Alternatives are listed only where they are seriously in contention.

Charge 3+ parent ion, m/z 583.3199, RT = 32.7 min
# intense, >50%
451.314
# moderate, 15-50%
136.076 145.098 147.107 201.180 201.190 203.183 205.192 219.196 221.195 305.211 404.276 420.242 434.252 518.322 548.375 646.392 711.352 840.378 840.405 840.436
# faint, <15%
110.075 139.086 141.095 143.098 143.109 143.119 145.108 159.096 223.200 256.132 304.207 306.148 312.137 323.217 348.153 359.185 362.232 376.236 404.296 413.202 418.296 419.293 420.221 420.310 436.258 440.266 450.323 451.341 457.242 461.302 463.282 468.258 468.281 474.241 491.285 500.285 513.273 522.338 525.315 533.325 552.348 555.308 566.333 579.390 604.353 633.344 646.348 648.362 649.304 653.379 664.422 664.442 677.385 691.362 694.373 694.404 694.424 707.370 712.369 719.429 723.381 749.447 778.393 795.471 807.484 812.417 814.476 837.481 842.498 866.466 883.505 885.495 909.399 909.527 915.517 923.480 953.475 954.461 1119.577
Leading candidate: [iTRAQ8plex]-DYQELMNVK[iTRAQ8plex]
Certainty: almost certain, 99%
Other possibilities: -
Mods: an iTRAQ 8-plex tag on the N-terminus and an iTRAQ 8-plex tag on K9 | Theoretical neutral mass: 1746.9436 Da | Precursor error: -3.3 ppm | Intensity explained: 22% | Bonds covered: 6 of 8 | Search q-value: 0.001 | Measured neutral mass: 1746.938 Da
Annotation: 451.314 y1; 664.422 y3; 795.471 y4; 420.242 b1; 711.352 b3; 840.405 b4; 953.475 b5; 555.308 a2; 136.076 imm. Y; 305.211 cleaved tag

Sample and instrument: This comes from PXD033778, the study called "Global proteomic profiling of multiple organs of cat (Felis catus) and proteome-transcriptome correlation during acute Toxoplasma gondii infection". In terms of species, the sample is from Felis catus. The peptides come from proteins digested with trypsin. The spectra were recorded on TripleTOF 5600.